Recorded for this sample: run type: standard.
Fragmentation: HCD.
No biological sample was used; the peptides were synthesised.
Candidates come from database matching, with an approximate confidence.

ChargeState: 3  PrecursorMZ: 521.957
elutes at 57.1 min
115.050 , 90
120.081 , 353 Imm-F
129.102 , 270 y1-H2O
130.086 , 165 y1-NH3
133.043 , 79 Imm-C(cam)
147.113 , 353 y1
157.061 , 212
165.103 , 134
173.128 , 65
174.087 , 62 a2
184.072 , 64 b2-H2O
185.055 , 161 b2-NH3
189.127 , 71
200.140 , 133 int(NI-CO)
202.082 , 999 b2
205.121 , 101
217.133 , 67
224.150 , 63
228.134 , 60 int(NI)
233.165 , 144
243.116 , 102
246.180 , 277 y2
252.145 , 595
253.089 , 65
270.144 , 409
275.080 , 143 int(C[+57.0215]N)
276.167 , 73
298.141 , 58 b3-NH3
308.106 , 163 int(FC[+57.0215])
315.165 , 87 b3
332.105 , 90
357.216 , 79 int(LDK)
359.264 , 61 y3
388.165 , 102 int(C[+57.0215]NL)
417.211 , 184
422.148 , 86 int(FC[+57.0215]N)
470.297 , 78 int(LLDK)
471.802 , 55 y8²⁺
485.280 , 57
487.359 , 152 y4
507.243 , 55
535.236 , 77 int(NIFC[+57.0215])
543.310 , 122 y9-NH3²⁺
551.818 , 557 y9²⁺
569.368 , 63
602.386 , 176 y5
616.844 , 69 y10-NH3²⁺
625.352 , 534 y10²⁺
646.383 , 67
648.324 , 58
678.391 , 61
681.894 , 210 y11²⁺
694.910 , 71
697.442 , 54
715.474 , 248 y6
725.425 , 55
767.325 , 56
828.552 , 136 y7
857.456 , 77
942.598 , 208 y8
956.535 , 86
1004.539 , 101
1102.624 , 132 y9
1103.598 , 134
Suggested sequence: SNIFC[+57.0215]NLLDKIVK
Est. probability: 99%
Next best: -
Mods: carbamidomethylation on C5
Calculated monoisotopic mass: 1562.8490 Da
Neutral mass: 1562.849 Da
Order not fixed by the main ion series: S1-N2